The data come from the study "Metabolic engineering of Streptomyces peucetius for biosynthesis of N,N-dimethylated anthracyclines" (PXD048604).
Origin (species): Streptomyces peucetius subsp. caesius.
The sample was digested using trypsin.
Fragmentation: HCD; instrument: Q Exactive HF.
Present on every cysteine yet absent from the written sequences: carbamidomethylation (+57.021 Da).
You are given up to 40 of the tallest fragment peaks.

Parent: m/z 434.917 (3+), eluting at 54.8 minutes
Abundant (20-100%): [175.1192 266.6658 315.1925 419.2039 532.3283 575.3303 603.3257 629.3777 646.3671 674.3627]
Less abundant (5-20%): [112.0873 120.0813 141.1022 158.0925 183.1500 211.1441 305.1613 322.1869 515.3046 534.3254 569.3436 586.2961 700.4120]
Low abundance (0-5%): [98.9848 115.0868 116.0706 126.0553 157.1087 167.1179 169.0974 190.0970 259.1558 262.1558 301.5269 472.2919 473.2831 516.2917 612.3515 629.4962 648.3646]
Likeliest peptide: RFDLAAPPLFR, probability 99%
Matched intensity: 89% | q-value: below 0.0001 | Order not fixed by the main ion series: R1-D3, L4-A5, P8-L9
Explained peaks: y1 175.1192, y2 322.1869, y4 532.3283, y4^2+ 266.6658, y5 629.3777, y5^2+ 315.1925, y6 700.4120, b3 419.2039, b5 603.3257, b6 674.3627, y1-H2O 157.1087, y1-NH3 158.0925, y2-NH3 305.1613, y5-NH3 612.3515, b5-NH3 586.2961, a5 575.3303, a6 646.3671, int. AP-CO 141.1022, int. AP 169.0974, int. PL-CO 183.1500, int. PL 211.1441, imm. R-NH3 112.0873, imm. F 120.0813